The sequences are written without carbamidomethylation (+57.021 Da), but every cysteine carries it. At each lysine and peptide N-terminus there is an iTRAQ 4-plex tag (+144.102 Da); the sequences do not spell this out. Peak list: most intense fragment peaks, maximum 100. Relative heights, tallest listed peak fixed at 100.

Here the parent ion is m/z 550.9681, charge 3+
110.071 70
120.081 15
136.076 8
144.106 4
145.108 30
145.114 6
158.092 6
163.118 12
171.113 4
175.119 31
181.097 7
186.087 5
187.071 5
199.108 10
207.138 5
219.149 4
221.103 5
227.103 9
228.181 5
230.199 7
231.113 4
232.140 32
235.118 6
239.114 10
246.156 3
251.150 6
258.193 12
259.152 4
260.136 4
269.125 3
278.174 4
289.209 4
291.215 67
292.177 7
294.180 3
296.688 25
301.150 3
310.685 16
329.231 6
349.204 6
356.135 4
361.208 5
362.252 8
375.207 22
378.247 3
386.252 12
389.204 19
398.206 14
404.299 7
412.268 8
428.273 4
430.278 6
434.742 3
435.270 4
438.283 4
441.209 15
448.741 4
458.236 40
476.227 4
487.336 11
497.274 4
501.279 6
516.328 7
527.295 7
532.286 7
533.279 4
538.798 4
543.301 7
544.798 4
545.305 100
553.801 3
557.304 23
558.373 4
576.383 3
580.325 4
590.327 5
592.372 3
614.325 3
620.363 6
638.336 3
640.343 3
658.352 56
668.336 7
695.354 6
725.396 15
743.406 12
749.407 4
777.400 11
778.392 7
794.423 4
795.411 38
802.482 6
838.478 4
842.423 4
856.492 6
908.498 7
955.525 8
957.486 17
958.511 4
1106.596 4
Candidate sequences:
#1 IATDPTIHTVPEGR | 0.99
Precursor mass error: -2.1 ppm; Intensity explained: 60%; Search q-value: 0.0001; Species: Mus musculus; Residues whose order the peaks leave open: P5-T6
Explained peaks: y1 = 175.119, y2 = 232.140, y3 2+ = 181.097, y4 = 458.236, y5 = 557.304, y6 = 658.352, y7 = 795.411, y7 2+ = 398.206, y8 = 908.498, y10 = 1106.596, y10 2+ = 553.801, b1 = 258.193, b2 = 329.231, b3 = 430.278, b4 = 545.305, b6 = 743.406, b7 = 856.492, b8 2+ = 497.274, y1-NH3 = 158.092, y4-NH3 = 441.209, y6-H2O = 640.343, y7-H2O = 777.400, y7-NH3 = 778.392, y7-H2O 2+ = 389.204, y10-H2O 2+ = 544.798, b3-H2O = 412.268, b4-H2O = 527.295, b6-H2O = 725.396, b7-H2O = 838.478, b9-H2O 2+ = 538.798, a1 = 230.199, int PT-CO = 171.113, int EG = 187.071, int PT = 199.108, int HT-H2O = 221.103, int PE = 227.103, int HT = 239.114, int IH = 251.150, immonium H = 110.071, tag ion = 145.108

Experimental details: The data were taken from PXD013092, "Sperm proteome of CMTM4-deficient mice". The sample analysed here came from Mus musculus. Conditions of this sample: material: sperm; itraq mix: Cmtm4 knockout and wild type. Proteolytic enzyme: trypsin. Data acquired on Q Exactive.